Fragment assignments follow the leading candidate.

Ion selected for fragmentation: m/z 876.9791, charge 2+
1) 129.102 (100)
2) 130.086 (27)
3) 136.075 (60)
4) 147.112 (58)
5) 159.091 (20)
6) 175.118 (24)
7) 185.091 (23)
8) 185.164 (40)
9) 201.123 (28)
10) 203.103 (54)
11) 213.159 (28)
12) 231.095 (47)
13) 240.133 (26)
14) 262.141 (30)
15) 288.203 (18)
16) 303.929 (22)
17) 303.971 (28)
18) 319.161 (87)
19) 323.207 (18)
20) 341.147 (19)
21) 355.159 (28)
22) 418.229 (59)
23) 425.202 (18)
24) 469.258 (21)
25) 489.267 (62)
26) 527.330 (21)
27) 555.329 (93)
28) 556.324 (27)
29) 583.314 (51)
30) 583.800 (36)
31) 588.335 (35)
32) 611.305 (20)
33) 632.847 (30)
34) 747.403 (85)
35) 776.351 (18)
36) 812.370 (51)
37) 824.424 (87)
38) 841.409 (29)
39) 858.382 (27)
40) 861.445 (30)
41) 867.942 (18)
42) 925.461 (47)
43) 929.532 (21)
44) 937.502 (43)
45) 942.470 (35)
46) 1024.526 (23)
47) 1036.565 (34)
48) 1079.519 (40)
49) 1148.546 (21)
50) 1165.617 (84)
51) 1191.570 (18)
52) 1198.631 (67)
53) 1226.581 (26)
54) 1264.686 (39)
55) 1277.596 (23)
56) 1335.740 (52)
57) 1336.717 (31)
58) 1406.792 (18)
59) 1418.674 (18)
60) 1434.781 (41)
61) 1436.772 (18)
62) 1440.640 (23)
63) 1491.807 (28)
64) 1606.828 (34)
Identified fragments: 147.112 [y1+]; 262.141 [y2+]; 319.161 [y3+]; 418.229 [y4+]; 489.267 [y5+]; 588.335 [y6+]; 929.532 [y9+]; 1198.631 [y12+]; 555.329 [b5+]; 824.424 [b8+]; 937.502 [b9+]; 469.258 [b9++]; 1036.565 [b10+]; 1165.617 [b11+]; 583.314 [b11++]; 1264.686 [b12+]; 632.847 [b12++]; 1335.740 [b13+]; 1434.781 [b14+]; 1491.807 [b15+]; 1606.828 [b16+]; 129.102 [y1-H2O+]; 130.086 [y1-NH3+]; 527.330 [a5+]; 1406.792 [a14+]; 185.164 [internal-IV-CO]; 213.159 [internal-IV]; 611.305 [internal-PGDIVE]
Hits:
1. ARDIVPGDIVEVAVGDK 99%
PTMs: none; Elemental formula: C76H129N21O26; Error: +1.1 ppm; Explained intensity: 55%; Order not fixed by the main ion series: A1-V5, P6-D8

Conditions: The material is from Mus musculus. The study examines brain proteome changes in a creatine transporter (Slc6a8) knockout mouse model of creatine transporter deficiency and the effect of intranasal dodecyl creatine ester treatment. Label-free proteomics was done on cortex, hippocampus, cerebellum, brain stem and muscle from wild-type, vehicle-treated knockout and treated knockout mice (8 per group). This run set holds vehicle-treated knockout and wild-type mice. Enzymatic digestion was performed using trypsin. Fragmentation was carried out by HCD, with Q Exactive HF as the instrument.